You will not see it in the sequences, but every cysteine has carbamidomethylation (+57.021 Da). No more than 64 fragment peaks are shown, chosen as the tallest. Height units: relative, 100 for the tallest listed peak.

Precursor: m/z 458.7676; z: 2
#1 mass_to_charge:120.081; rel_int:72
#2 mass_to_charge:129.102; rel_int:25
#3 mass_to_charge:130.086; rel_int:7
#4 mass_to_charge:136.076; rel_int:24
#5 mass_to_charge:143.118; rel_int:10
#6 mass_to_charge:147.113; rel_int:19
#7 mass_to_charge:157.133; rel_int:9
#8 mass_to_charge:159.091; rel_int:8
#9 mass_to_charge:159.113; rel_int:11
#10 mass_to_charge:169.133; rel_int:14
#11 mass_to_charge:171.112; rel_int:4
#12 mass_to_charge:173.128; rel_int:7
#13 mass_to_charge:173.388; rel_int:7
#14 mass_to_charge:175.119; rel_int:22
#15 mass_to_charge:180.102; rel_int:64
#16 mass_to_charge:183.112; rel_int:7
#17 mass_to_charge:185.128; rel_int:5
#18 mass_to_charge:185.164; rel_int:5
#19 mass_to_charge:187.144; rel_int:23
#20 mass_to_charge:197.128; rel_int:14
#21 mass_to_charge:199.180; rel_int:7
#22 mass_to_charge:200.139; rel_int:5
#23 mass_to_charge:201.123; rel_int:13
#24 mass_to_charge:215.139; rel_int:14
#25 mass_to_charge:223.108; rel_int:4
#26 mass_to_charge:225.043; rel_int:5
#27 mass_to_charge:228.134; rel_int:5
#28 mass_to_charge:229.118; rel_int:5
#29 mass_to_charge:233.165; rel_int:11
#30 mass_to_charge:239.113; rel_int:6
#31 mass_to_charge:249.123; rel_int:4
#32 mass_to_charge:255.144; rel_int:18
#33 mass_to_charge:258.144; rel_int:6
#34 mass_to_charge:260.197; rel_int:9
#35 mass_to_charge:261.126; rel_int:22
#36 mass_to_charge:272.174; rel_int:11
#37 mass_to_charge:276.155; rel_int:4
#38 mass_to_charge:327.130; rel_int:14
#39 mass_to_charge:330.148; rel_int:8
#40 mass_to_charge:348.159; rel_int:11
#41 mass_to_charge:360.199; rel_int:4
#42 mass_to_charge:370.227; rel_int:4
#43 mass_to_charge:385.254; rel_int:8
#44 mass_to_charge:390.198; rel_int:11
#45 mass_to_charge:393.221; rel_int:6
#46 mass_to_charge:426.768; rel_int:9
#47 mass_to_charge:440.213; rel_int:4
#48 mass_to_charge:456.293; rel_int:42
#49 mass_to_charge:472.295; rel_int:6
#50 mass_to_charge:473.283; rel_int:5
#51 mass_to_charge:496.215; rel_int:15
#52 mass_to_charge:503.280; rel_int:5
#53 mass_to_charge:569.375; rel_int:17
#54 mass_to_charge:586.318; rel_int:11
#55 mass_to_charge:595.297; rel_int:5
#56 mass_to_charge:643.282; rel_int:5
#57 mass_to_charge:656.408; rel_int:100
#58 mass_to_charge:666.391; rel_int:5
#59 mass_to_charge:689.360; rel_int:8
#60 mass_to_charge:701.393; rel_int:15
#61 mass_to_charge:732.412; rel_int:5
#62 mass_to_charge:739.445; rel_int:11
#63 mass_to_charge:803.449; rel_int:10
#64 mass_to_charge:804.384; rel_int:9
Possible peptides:
* LM(+15.99)SIALPR [0.99]
Elemental formula: C40H73N11O11S; Monoisotopic mass: 915.5212 Da; Precursor mass error: -0.6 ppm; Matched intensity: 36%; Cleavages seen: 7 of 7; Order taken from the database: none
Peak labels:
175.119: y1 +R
272.174: y2 +P
385.254: y3 +L
456.293: y4 +A
569.375: y5 +I
656.408: y6 +S
803.449: y7 +M(+15.99)
261.126: b2 +LM(+15.99)
348.159: b3 +S
255.144: y2-NH3
739.445: y7-CH4SO
393.221: y7-H2O(2+)
197.128: b2-CH4SO
330.148: b3-H2O
426.768: precursor-CH4SO(2+)

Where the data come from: Label-free metaproteomics of stool microbes from healthy volunteers and ulcerative colitis patients, run in parallel with 16S rRNA sequencing, to find proteins differing between the groups. A subset of samples was also enriched with a biotinylated fluorophosphonate probe to profile active serine hydrolases. Conditions of this sample: organism: human gut microbiota; material: fecal microbes (stool). Digestion of the proteins employed trypsin. Fragmentation was carried out by HCD, with Orbitrap Fusion as the instrument.